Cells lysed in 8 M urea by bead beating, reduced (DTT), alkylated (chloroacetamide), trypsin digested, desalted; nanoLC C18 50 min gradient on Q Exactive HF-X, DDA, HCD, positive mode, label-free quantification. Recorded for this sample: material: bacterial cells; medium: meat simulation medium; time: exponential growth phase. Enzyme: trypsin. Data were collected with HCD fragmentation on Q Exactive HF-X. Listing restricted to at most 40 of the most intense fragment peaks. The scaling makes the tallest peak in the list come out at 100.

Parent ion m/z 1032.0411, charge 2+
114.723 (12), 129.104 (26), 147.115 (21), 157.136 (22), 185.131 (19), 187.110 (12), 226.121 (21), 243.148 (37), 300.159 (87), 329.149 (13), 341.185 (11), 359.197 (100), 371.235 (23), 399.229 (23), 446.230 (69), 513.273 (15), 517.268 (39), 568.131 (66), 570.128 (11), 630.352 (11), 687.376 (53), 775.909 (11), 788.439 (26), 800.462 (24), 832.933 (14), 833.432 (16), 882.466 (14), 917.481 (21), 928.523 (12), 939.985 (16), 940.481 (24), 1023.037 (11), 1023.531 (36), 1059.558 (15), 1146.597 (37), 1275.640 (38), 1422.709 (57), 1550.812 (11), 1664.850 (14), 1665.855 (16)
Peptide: AIDVNKFESMQIGLASPDK - secure
Elemental formula: C90H147N23O30S; Theoretical neutral mass: 2062.0405 Da; Mass error: +13.2 ppm; Share of listed intensity explained: 89%; Bond coverage: 16 of 18; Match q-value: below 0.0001; Order taken from the database: A1-I2, P17-D18
Peak labels: 147.115 = y1 +K, 359.197 = y3 +PD, 446.230 = y4 +S, 517.268 = y5 +A, 630.352 = y6 +L, 687.376 = y7 +G, 800.462 = y8 +I, 928.523 = y9 +Q, 1059.558 = y10 +M, 1146.597 = y11 +S, 1275.640 = y12 +E, 1422.709 = y13 +F, 1550.812 = y14 +K, 775.909 = y14^2+, 1664.850 = y15 +N, 832.933 = y15^2+, 882.466 = y16^2+ +V, 939.985 = y17^2+ +D, 185.131 = b2 +AI, 300.159 = b3 +D, 399.229 = b4 +V, 513.273 = b5 +N, 788.439 = b7 +KF, 917.481 = b8 +E, 129.104 = y1-18, 341.185 = y3-18, 157.136 = a2, 371.235 = a4, 1023.037 = p-18^2+, 1023.531 = p-17^2+, 243.148 = internal NK, 329.149 = internal DVN, 833.432 = y15^2+ isotope, 940.481 = y17^2+ isotope, 1665.855 = y15 isotope